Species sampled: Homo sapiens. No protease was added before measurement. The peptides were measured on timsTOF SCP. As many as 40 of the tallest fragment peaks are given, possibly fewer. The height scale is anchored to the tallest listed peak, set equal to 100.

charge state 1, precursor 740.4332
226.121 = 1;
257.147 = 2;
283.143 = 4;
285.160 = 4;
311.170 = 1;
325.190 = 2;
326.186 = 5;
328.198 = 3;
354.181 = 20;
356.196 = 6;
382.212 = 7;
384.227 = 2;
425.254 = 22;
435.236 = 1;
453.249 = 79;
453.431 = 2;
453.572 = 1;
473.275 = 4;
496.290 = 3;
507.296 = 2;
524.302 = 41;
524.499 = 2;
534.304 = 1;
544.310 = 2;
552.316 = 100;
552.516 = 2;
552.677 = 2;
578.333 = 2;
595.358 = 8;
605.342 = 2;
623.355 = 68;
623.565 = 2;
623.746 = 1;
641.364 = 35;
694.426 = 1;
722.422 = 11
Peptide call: VPAGGAVAV
Est. probability: 99%
Alternatives: none found
Calculated mass: 739.4228 Da | Precursor error: +4.2 ppm | Source protein: Large ribosomal subunit protein P2 (RPLP2, P05387) | Protein positions: 65-73
Interpreted peaks:
m/z 552.316: b7
m/z 453.249: b6
m/z 623.355: b8
m/z 641.364: y8
m/z 425.254: a6
m/z 354.181: internal PAGGA
m/z 722.422: p-H2O
m/z 595.358: a8
m/z 382.212: b5
m/z 473.275: y6
m/z 283.143: internal PAGG
m/z 285.160: internal GGAV
m/z 325.190: b4
m/z 544.310: y7
m/z 605.342: b8-H2O
m/z 534.304: b7-H2O
m/z 226.121: internal PAG
m/z 435.236: b6-H2O